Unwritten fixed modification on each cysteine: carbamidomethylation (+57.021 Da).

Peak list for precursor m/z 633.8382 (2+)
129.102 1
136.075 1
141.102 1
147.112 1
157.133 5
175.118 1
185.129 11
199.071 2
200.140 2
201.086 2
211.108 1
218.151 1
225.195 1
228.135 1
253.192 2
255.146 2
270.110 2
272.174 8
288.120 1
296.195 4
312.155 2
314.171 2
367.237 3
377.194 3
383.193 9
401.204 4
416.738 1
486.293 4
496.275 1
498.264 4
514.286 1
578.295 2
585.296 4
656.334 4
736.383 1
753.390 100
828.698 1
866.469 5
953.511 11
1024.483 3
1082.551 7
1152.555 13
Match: LAESLPASPEPR [99%]
Mods: none | Elemental formula: C55H91N15O19 | Calculated monoisotopic mass: 1265.6616 Da | Error: +0.2 ppm | Share of listed intensity explained: 81% | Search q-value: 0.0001 | Protein match: Nuclear receptor-binding protein homolog (LOC113508812, A0A7E5X4W5) | Residues: 396-407 | Species: Trichoplusia ni | Precursor neutral mass: 1265.662 Da
Identified fragments:
- 157.133: a2
- 175.118: y1
- 185.129: b2
- 201.086: int AE
- 255.146: y2-NH3
- 270.110: int AES-H2O
- 272.174: y2
- 288.120: int AES
- 314.171: b3
- 377.194: y7 2+
- 383.193: b4-H2O
- 401.204: b4
- 486.293: a5
- 496.275: b5-H2O
- 498.264: y4
- 514.286: b5
- 585.296: y5
- 656.334: y6
- 753.390: y7
- 866.469: b9
- 953.511: y9
- 1082.551: y10

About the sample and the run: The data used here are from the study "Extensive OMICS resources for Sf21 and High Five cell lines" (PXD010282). The study's record names Spodoptera frugiperda and Trichoplusia ni. Experimental condition: strain: High Five; material: cells; extract: tryptic peptides, high pH reversed-phase prefractionated; method: MaxQuant Andromeda peak list, HCD FTMS. Digest: trypsin. The peak lists were processed by MaxQuant, which moves fragments of known charge to their 1+ m/z.